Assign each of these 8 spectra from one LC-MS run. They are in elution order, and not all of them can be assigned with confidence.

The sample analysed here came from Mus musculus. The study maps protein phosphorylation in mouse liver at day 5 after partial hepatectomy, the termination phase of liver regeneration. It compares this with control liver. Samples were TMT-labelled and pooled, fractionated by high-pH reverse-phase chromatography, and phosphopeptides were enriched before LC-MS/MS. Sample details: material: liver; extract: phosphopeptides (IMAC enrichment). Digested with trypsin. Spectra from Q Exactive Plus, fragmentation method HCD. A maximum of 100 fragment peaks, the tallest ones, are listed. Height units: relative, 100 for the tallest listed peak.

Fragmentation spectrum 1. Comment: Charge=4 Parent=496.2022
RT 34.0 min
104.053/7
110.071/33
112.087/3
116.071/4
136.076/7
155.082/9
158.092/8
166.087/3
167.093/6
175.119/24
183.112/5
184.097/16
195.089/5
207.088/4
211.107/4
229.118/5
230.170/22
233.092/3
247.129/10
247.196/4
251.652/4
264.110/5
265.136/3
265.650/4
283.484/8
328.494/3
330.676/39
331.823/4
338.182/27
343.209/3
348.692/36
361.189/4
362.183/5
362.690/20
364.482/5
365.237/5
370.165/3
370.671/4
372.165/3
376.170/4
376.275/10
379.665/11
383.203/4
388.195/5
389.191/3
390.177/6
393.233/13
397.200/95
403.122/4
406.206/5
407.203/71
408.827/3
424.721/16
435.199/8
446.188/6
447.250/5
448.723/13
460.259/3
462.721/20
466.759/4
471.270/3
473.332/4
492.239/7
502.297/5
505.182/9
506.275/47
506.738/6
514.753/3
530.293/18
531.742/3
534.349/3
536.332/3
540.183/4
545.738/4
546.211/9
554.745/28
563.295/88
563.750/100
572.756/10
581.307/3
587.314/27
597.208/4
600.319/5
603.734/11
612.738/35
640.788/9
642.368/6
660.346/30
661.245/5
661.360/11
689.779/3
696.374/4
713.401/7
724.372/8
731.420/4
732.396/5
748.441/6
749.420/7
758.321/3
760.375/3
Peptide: (tmt)-YHGHS(ph)MSDPGVS(ph)YR
Chance of being right: 95%
Chemical formula: C76[13C]4H119N22[15N]O30P2S | Calculated monoisotopic mass: 1980.7794 Da | Explained intensity: 69% | Cleavages seen: 10 of 13 | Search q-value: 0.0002
Explained peaks: M immonium = 104.053; H immonium = 110.071; R-NH3 immonium = 112.087; Y immonium = 136.076; internal PG = 155.082; y1-NH3+ = 158.092; internal HG-CO = 167.093; y1+ = 175.119; internal HG = 195.089; cleaved tag = 230.170; b2++ = 265.650; y6-H3PO4++ = 330.676; y2+ = 338.182; b4++ = 362.690; a1+ = 365.237; y6++ = 379.665; b1+ = 393.233; b5-H3PO4++ = 397.200; y3-H3PO4+ = 407.203; b8+++ = 408.827; b5++ = 446.188; b6-H3PO4++ = 462.721; a2+ = 502.297; y3+ = 505.182; y4-H3PO4+ = 506.275; b2+ = 530.293; y9++ = 546.211; y5-H3PO4+ = 563.295; b8-H3PO4++ = 563.750; b3+ = 587.314; b8-H2O++ = 603.734; b8++ = 612.738; b10-H3PO4++ = 640.788; y6-H3PO4+ = 660.346; b10++ = 689.779; a4+ = 696.374; b4+ = 724.372; y6+ = 758.321

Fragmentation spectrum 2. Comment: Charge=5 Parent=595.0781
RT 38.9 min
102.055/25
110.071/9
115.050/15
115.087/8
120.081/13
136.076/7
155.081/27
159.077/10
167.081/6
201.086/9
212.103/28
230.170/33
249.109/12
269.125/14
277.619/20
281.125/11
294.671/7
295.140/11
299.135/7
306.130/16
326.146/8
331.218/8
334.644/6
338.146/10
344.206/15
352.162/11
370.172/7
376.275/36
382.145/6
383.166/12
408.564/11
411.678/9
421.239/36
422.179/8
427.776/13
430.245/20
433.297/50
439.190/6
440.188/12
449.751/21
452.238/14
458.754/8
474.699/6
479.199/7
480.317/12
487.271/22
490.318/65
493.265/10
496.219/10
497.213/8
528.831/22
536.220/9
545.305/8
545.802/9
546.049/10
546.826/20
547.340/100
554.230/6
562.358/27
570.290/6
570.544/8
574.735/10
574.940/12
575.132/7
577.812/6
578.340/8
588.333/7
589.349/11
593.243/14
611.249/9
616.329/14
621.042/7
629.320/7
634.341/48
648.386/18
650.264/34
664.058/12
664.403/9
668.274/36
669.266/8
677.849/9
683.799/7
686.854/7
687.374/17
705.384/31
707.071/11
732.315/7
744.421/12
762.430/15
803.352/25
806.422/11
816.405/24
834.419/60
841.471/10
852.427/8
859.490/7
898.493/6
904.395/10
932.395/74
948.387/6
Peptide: (tmt)-TS(ph)SFAEPGGGGGGGGGGPGGSASGPGGTGGGK(tmt)
Chance of being right: 50%
Other candidates: (tmt)-TSS(ph)FAEPGGGGGGGGGGPGGSASGPGGTGGGK(tmt) [40%]
Same sequence; the site is what is uncertain.
Explained peaks (top candidate): E immonium = 102.055; internal GG = 115.050; F immonium = 120.081; internal PG = 155.081; internal SA = 159.077; internal AE = 201.086; internal PGG = 212.103; cleaved tag = 230.170; internal PGGG = 269.125; internal PGGS = 299.135; internal PGGGG = 326.146; b1+ = 331.218; y6-H2O++ = 344.206; internal PGGSA = 370.172; y1+ = 376.275; internal PGGGGG = 383.166; y8-H2O++ = 421.239; y8++ = 430.245; y2+ = 433.297; y9-H2O++ = 449.751; y9++ = 458.754; b3-H3PO4+ = 487.271; y3+ = 490.318; y10-H2O++ = 493.265; y4+ = 547.340; y14-H2O++ = 629.320; b4-H3PO4+ = 634.341; y5+ = 648.386; y15-H2O++ = 677.849; y15++ = 686.854; b4+ = 732.315; y7-H2O+ = 744.421; y7+ = 762.430; b5+ = 803.352; b6-H3PO4+ = 834.419; y8-H2O+ = 841.471; y8+ = 859.490; y9-H2O+ = 898.493; a6+ = 904.395; b6+ = 932.395

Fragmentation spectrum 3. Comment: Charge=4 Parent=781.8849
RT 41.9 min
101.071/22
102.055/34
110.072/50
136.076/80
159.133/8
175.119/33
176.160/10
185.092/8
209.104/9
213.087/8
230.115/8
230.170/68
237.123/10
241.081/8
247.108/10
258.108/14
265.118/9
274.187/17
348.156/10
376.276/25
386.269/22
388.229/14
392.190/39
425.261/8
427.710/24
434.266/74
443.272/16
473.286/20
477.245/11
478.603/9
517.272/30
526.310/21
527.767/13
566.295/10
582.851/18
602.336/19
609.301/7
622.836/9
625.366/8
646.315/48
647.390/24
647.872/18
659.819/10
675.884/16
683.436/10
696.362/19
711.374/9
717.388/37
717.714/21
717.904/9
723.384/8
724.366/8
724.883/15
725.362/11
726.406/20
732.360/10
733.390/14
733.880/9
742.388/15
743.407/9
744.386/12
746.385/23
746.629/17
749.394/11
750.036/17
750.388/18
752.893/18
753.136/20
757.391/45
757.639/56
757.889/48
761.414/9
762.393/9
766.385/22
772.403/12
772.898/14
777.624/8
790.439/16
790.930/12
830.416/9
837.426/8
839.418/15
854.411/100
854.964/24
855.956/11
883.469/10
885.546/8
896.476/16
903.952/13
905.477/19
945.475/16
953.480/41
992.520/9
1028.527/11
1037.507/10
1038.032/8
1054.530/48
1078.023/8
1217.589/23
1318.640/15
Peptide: (tmt)-RPLTTS(ph)PSLEGTQETYTVAHEENVR
Chance of being right: 60%
Other candidates: (tmt)-RPLTTSPS(ph)LEGTQETYTVAHEENVR [20%]; (tmt)-RPLTT(ph)SPSLEGTQETYTVAHEENVR [10%]; (tmt)-RPLT(ph)TSPSLEGTQETYTVAHEENVR [10%]
Same sequence; the site is what is uncertain.
Explained peaks (top candidate): Q immonium = 101.071; E immonium = 102.055; H immonium = 110.072; Y immonium = 136.076; y1+ = 175.119; internal PS = 185.092; internal AH = 209.104; internal TQ = 230.115; cleaved tag = 230.170; internal TY-CO = 237.123; internal TY-H2O = 247.108; internal QE = 258.108; internal TY = 265.118; y2+ = 274.187; b1+ = 386.269; y3+ = 388.229; y6++ = 392.190; y7++ = 427.710; b6-H3PO4++ = 434.266; y8++ = 477.245; y4+ = 517.272; b8-H3PO4++ = 526.310; y9++ = 527.767; b8-H2O++ = 566.295; b9-H3PO4++ = 582.851; y10++ = 609.301; b9-H2O++ = 622.836; y5+ = 646.315; y11++ = 659.819; b11-H3PO4++ = 675.884; b10++ = 696.362; b12-H3PO4++ = 726.406; parent-H3PO4++++ = 757.391; parent-H3PO4++++ isotope = 757.639; parent-H3PO4++++ 2nd isotope = 757.889; b12-H2O++ = 766.385; parent-NH3++++ = 777.624; b13-H3PO4++ = 790.439; b13-H2O++ = 830.416; b13++ = 839.418; y7+ = 854.411; b14-H3PO4++ = 854.964; b14++ = 903.952; b15-H3PO4++ = 905.477; y8+ = 953.480; y9-NH3+ = 1037.507; y9+ = 1054.530; y10+ = 1217.589; y11+ = 1318.640

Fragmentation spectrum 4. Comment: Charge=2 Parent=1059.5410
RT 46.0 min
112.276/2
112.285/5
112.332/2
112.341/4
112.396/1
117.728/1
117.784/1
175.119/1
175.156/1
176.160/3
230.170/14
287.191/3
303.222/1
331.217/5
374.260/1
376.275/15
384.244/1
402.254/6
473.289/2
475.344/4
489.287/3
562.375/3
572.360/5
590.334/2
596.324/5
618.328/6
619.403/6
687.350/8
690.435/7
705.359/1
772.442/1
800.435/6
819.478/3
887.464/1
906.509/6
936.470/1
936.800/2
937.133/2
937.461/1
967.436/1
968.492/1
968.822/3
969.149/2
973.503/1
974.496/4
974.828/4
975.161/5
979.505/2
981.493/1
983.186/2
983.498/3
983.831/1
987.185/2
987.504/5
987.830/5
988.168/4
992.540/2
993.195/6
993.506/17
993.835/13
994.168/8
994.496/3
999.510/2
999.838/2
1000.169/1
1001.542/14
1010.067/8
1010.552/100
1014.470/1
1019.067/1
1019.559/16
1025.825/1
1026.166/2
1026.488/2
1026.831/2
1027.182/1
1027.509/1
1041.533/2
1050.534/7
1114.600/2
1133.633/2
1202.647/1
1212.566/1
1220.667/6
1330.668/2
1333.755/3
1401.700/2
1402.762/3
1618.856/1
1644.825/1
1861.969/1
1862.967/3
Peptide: (tmt)-TASES(ph)ISNLSEAGSVK(tmt)
Chance of being right: 95%
Chemical formula: C80[13C]8H151N20[15N]2O35P | Calculated monoisotopic mass: 2117.0659 Da | Explained intensity: 54% | Cleavages seen: 14 of 15 | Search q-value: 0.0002
Explained peaks: cleaved tag = 230.170; a1+ = 303.222; b1+ = 331.217; a2+ = 374.260; y1+ = 376.275; b2-H2O+ = 384.244; b2+ = 402.254; y2+ = 475.344; b3+ = 489.287; y3+ = 562.375; a4+ = 590.334; b4+ = 618.328; y4+ = 619.403; b5-H3PO4+ = 687.350; y5+ = 690.435; b6-H3PO4+ = 800.435; y6+ = 819.478; b7-H3PO4+ = 887.464; y7+ = 906.509; b7-H2O+ = 967.436; parent-H3PO4++ = 1010.552; parent-H2O++ = 1050.534; b9-H3PO4+ = 1114.600; y9+ = 1133.633; y10-H2O+ = 1202.647; b9+ = 1212.566; y10+ = 1220.667; b11-H3PO4+ = 1330.668; y11+ = 1333.755; b12-H3PO4+ = 1401.700; y12-H3PO4+ = 1402.762; y14-H3PO4+ = 1618.856; b15-H3PO4+ = 1644.825

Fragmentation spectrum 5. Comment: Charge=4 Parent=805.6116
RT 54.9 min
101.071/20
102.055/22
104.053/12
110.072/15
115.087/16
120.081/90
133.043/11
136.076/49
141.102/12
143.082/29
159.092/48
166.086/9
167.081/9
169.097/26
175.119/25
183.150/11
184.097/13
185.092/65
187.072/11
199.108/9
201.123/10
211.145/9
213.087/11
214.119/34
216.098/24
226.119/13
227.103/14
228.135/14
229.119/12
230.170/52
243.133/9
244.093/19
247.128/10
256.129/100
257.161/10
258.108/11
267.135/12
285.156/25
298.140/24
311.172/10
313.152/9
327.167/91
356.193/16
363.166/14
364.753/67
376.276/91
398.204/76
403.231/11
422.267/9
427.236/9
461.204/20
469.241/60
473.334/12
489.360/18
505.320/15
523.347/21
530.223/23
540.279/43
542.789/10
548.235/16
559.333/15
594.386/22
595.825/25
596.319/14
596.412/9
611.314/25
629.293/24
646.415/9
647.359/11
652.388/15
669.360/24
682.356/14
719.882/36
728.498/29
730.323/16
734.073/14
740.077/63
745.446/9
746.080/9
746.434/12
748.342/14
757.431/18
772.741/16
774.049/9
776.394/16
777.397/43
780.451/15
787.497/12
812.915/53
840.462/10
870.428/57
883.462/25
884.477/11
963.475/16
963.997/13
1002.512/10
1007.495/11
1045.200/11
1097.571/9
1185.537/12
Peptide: (ac)-AAAAAAAAAAGDS(ph)DSWDADTFSMEDPVRK(tmt)
Chance of being right: 70%
Other candidates: (ac)-AAAAAAAAAAGDSDS(ph)WDADTFSMEDPVRK(tmt) [30%]
Same sequence; the site is what is uncertain.
Explained peaks (top candidate): E immonium = 102.055; M immonium = 104.053; internal AA-CO = 115.087; F immonium = 120.081; internal AA = 143.082; W immonium = 159.092; b2-H2O+ = 167.081; b2+ = 185.092; internal DA = 187.072; internal DP = 213.087; internal AAA = 214.119; a3+ = 228.135; cleaved tag = 230.170; internal AGD = 244.093; b3+ = 256.129; internal AAAA = 285.156; b4+ = 327.167; y4++ = 364.753; y1+ = 376.276; b5+ = 398.204; y5++ = 422.267; b6+ = 469.241; b7+ = 540.279; y8++ = 595.825; b8+ = 611.314; y9++ = 669.360; b9+ = 682.356; y10++ = 719.882; y4+ = 728.498; y11++ = 777.397; y12++ = 812.915; y13++ = 870.428; y14++ = 963.475

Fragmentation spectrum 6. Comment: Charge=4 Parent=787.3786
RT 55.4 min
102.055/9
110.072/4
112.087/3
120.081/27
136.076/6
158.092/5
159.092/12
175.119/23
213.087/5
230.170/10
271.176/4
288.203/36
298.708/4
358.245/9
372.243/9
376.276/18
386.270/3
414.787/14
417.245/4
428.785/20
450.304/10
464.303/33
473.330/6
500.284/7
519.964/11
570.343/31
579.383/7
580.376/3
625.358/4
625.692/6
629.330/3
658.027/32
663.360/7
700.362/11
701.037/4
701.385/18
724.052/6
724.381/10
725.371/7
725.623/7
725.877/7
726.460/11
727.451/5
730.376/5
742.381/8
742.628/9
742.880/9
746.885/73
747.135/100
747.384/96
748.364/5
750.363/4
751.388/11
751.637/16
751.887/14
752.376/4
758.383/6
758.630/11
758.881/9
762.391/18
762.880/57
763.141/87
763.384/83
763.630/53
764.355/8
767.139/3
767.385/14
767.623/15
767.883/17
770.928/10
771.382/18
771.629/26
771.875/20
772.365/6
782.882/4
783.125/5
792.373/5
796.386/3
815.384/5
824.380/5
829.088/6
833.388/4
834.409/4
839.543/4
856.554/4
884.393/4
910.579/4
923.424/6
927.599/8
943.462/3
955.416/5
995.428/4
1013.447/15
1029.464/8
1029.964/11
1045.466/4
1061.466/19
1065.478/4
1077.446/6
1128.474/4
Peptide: (tmt)-RPLFLAPDFDRWLDES(ph)DAEM(ox)ELR
Chance of being right: 99%
Chemical formula: C134[13C]4H210N34[15N]O45PS | Calculated monoisotopic mass: 3145.4783 Da | Explained intensity: 37% | Cleavages seen: 14 of 22 | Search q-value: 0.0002
Explained peaks: E immonium = 102.055; R-NH3 immonium = 112.087; F immonium = 120.081; y1-NH3+ = 158.092; W immonium = 159.092; y1+ = 175.119; cleaved tag = 230.170; y2-NH3+ = 271.176; y2+ = 288.203; b3++ = 298.708; b4++ = 372.243; b1+ = 386.270; y3+ = 417.245; b5++ = 428.785; b6++ = 464.303; y4-CH4SO+ = 500.284; b11+++ = 519.964; b8++ = 570.343; b3-NH3+ = 579.383; y5-CH4SO+ = 629.330; b14+++ = 658.027; y6-CH4SO+ = 700.362; b15+++ = 701.037; b10++ = 701.385; parent-H3PO4++++ = 762.880; y6+ = 764.355; b11-NH3++ = 770.928; parent-CH4SO++++ = 771.382; parent-CH4SO++++ isotope = 771.629; parent-CH4SO++++ 2nd isotope = 771.875; parent-H2O++++ = 782.882; parent-NH3++++ = 783.125; y13-H3PO4++ = 824.380; b5-NH3+ = 839.543; b5+ = 856.554; b6-NH3+ = 910.579; b6+ = 927.599; y15-H3PO4++ = 955.416; y17-H3PO4++ = 1061.466; y9-H3PO4+ = 1077.446

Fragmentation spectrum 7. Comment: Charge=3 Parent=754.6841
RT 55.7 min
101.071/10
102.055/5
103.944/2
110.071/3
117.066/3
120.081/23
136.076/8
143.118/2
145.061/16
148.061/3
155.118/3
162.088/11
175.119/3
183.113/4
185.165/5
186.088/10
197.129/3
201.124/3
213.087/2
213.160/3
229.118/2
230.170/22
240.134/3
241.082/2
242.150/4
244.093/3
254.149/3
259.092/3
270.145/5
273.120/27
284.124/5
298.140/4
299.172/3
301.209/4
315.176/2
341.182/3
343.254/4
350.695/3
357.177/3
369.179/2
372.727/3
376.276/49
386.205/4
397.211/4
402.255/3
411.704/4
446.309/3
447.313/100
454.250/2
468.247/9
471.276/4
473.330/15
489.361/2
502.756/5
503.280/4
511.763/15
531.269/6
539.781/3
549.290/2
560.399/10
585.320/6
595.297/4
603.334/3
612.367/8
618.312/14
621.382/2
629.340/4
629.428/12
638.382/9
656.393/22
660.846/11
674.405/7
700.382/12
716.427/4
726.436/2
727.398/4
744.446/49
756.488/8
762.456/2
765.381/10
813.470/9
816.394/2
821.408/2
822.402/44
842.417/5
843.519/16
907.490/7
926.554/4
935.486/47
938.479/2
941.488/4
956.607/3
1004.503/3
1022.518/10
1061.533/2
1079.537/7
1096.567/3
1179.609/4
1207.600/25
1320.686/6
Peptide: (tmt)-AEAQALLQDYVSTQS(ph)AEE
Chance of being right: 45%
Other candidates: (tmt)-AEAQALLQDYVS(ph)TQSAEE [25%]; (tmt)-AEAQALLQDYVST(ph)QSAEE [15%]; (tmt)-AEAQALLQDY(ph)VSTQSAEE [5%]
Same sequence; the site is what is uncertain.
Explained peaks (top candidate): Q immonium = 101.071; E immonium = 102.055; Y immonium = 136.076; y1+ = 148.061; cleaved tag = 230.170; y2-H2O+ = 259.092; b1+ = 301.209; a2+ = 402.255; b4+ = 629.340; b5+ = 700.382; b6+ = 813.470; b7+ = 926.554

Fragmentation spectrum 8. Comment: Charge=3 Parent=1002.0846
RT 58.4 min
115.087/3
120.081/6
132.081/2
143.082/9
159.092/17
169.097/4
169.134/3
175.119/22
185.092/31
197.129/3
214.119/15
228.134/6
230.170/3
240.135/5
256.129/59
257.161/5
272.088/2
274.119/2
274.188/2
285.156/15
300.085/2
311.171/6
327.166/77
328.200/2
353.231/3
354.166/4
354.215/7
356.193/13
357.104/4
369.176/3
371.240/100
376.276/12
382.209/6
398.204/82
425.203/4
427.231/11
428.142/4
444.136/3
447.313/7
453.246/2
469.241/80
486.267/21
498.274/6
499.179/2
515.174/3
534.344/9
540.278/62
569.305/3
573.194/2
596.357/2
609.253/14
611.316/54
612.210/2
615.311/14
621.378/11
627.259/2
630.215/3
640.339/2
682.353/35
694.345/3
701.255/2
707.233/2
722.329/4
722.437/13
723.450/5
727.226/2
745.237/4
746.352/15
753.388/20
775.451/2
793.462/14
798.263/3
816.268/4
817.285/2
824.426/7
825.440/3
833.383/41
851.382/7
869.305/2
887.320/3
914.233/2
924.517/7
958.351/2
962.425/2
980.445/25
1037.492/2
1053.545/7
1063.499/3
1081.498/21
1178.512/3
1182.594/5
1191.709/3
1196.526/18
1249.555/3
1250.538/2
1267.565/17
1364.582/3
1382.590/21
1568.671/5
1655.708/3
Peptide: (ac)-AAAAAAAAAAAAGDS(ph)DSWDADTFSMEDPVR
Chance of being right: 80%
Other candidates: (ac)-AAAAAAAAAAAAGDSDS(ph)WDADTFSMEDPVR [20%]
Same sequence; the site is what is uncertain.
Explained peaks (top candidate): internal AA-CO = 115.087; F immonium = 120.081; internal AA = 143.082; W immonium = 159.092; internal PV-CO = 169.134; y1+ = 175.119; b2+ = 185.092; internal PV = 197.129; internal AAA = 214.119; a3+ = 228.134; b3+ = 256.129; y2-NH3+ = 257.161; internal SW = 274.119; y2+ = 274.188; internal AAAA = 285.156; b4+ = 327.166; y3-H2O+ = 353.231; y3-NH3+ = 354.215; y3+ = 371.240; b5+ = 398.204; b6+ = 469.241; y4+ = 486.267; b7+ = 540.278; b8+ = 611.316; y5+ = 615.311; b9+ = 682.353; y6+ = 746.352; b10+ = 753.388; b11+ = 824.426; y7+ = 833.383; y8+ = 980.445; y9-H2O+ = 1063.499; y9+ = 1081.498; y10-H2O+ = 1178.512; y10+ = 1196.526; y11-H2O+ = 1249.555; y11-NH3+ = 1250.538; y11+ = 1267.565; y12-H2O+ = 1364.582; y12+ = 1382.590; y13+ = 1568.671; y14+ = 1655.708